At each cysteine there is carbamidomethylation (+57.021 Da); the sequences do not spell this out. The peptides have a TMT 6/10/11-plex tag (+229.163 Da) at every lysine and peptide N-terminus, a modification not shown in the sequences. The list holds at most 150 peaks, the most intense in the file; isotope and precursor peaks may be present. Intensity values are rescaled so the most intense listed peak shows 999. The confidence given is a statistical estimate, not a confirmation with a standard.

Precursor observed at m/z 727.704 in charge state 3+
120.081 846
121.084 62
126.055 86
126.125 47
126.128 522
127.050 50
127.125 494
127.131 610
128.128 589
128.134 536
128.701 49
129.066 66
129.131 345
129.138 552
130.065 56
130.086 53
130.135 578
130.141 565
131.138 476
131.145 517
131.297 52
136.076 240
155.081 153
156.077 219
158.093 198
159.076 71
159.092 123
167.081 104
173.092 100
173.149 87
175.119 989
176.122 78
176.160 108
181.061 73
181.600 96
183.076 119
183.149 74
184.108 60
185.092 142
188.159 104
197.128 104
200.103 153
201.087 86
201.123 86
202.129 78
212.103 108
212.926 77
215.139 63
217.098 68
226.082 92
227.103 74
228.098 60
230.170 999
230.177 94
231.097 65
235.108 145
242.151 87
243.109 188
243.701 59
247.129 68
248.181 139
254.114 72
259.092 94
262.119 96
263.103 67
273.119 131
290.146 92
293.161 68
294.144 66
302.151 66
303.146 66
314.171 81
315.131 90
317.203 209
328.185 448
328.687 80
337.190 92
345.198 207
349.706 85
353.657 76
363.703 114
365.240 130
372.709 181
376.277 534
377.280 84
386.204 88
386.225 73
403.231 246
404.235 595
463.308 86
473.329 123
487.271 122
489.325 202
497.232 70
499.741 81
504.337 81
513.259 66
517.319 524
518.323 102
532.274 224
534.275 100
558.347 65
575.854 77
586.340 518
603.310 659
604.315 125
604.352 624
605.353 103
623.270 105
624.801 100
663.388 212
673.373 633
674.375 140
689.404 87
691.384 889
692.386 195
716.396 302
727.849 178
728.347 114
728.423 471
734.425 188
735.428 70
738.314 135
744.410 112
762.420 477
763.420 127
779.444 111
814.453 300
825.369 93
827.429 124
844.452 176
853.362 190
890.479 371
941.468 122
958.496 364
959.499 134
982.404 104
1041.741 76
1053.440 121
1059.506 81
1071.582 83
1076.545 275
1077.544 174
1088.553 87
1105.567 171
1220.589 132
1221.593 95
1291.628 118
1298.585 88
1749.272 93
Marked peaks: 175.119 y1; 290.146 y2; 403.231 y3; 532.274 y4; 603.310 y5; 716.396 y6; 844.452 y7; 958.496 y8; 1105.567 y9; 1220.589 y10; 1291.628 y11; 317.203 b1; 404.235 b2; 517.319 b3; 604.352 b4; 691.384 b5; 762.420 b6; 890.479 b7; 1076.545 b9; 158.093 y1-NH3; 273.119 y2-NH3; 386.204 y3-NH3; 827.429 y7-NH3; 941.468 y8-NH3; 386.225 b2-H2O; 586.340 b4-H2O; 673.373 b5-H2O; 744.410 b6-H2O; 489.325 a3; 663.388 a5; 734.425 a6; 159.076 int. SA; 173.092 int. AE-CO; 183.076 int. AE-H2O; 200.103 int. AQ; 201.087 int. AE; 201.123 int. SL; 235.108 int. DF-CO; 242.151 int. QL; 243.109 int. NQ; 262.119 int. FN; 263.103 int. DF; 314.171 int. LAE; 315.131 int. QAD; 120.081 imm F; 230.170 whole tag; 126.125 reporter; 126.128 reporter; 127.125 reporter; 127.131 reporter; 128.128 reporter; 128.134 reporter; 129.131 reporter; 129.138 reporter; 130.135 reporter; 130.141 reporter; 131.138 reporter; 131.145 reporter; 121.084 imm F isotope; 176.122 y1 isotope; 518.323 b3 isotope; 604.315 y5 isotope; 605.353 b4 isotope; 674.375 b5-H2O isotope; 692.386 b5 isotope; 735.428 a6 isotope; 763.420 b6 isotope; 959.499 y8 isotope; 1077.544 b9 isotope; 1221.593 y10 isotope
Peptide matches:
#1 SSLSSAQADFNQLAELDR 99%
Modifications: only the fixed ones
Molecular formula: C89[13C]4H150N25[15N]O34
Calculated monoisotopic mass: 2180.0912 Da
Cleavages seen: 17 of 17
Residues the ladder does not order: none

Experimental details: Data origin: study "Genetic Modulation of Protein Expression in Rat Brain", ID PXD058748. The sample is from Rattus norvegicus. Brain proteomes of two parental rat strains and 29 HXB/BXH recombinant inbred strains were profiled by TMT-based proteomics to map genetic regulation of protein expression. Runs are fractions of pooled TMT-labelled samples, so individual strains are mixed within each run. Recorded for this sample: material: whole brain. Digestion enzyme: trypsin. Instrument used: Orbitrap Fusion. Fragmentation used: HCD.